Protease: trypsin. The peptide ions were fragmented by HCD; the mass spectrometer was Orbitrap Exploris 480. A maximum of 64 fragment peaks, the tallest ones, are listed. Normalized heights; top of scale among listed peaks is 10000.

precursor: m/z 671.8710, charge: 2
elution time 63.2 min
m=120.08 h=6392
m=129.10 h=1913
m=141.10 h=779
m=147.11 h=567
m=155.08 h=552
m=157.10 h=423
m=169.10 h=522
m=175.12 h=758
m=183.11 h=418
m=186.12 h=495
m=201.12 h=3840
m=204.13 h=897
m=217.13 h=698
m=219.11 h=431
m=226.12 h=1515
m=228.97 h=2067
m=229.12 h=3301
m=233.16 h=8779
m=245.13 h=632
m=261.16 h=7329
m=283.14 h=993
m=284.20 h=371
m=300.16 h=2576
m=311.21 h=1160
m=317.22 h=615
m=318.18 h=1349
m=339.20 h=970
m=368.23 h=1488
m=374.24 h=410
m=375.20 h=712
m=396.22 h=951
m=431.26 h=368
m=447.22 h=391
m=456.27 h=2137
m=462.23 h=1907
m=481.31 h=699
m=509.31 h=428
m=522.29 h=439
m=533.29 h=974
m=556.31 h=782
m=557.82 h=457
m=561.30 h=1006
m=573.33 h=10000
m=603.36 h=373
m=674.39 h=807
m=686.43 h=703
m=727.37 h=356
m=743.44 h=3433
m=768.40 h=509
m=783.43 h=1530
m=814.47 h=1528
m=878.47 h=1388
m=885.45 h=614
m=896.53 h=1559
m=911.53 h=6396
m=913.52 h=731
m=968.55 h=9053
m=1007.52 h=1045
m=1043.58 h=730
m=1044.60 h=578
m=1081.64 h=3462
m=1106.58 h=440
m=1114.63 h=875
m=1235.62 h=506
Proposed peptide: DLAFLIHTDLGK
Posterior probability: 0.99
Modified residues: none; Calculated monoisotopic mass: 1341.7293 Da; Measured neutral mass: 1341.727 Da
Fragment annotation: 147.11 [y1 +K] | 204.13 [y2 +G] | 317.22 [y3 +L] | 533.29 [y5 +TD] | 783.43 [y7 +IH] | 896.53 [y8 +L] | 1043.58 [y9 +F] | 522.29 [y9++] | 1114.63 [y10 +A] | 557.82 [y10++] | 229.12 [b2 +DL] | 300.16 [b3 +A] | 447.22 [b4 +F] | 129.10 [y1-H2O] | 186.12 [y2-H2O] | 561.30 [b10-H2O++] | 201.12 [a2] | 120.08 [immonium F]
Looks chimeric with: IFLGPAGIPLSTR (2+, m/z 671.40): 175.12 [y1] | 261.16 [b2] | 374.24 [b3] | 431.26 [b4] | 573.33 [y5] | 686.43 [y6] | 743.44 [y7] | 814.47 [y8] | 911.53 [y9] | 968.55 [y10] | 1081.64 [y11]